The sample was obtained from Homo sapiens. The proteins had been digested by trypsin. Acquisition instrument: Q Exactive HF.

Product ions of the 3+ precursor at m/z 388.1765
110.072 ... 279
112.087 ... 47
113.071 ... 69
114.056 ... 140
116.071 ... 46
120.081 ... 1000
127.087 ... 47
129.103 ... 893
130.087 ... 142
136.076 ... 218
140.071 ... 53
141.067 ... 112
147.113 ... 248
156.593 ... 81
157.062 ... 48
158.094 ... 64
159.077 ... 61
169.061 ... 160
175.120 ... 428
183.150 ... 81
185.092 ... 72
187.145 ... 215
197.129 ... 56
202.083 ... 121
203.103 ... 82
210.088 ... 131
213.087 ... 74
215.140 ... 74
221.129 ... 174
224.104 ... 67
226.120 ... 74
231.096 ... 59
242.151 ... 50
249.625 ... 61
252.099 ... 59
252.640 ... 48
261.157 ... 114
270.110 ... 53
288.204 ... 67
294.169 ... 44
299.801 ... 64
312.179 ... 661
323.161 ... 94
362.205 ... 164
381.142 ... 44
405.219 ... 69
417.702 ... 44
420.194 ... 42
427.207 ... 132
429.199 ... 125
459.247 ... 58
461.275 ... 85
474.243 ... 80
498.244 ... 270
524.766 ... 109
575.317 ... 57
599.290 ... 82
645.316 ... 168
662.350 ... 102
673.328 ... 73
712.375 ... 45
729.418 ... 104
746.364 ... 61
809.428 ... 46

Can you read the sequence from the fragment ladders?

With a charge of 3+, the precursor at m/z 388.1765 amounts to 1161.508 Da as a neutral molecule.

For the y series, read from the C-terminus and start from water plus a proton (19.018):
y1 175.120: +156.102 = R
y2 312.179: +137.059 = H
y3 427.207: +115.028 = D
y4 498.244: +71.037 = A
y5 645.316: +147.072 = F
y6 746.364: +101.048 = T
Gap between the last y ion and the whole peptide (MH+): 416.15 = a gap (residues unknown)

Partial sequence: <gap 416.15>TFADHR.

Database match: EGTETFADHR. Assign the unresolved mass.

416.15 Da is EGTE, whose residues add up to 416.154.
The peptide's calculated mass is 1161.505 Da.

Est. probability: 99%
Fragment matches: y1 175.120 | y2 312.179 | y2++ 156.593 | y3 427.207 | y4 498.244 | y4++ 249.625 | y5 645.316 | y5++ 323.161 | y6 746.364 | y1-NH3 158.094 | y2-H2O 294.169 | y7-H2O++ 429.199 | b2-H2O 169.061 | b3-H2O 270.110 | a2 159.077 | imm. H 110.072 | imm. R-NH3 112.087 | imm. F 120.081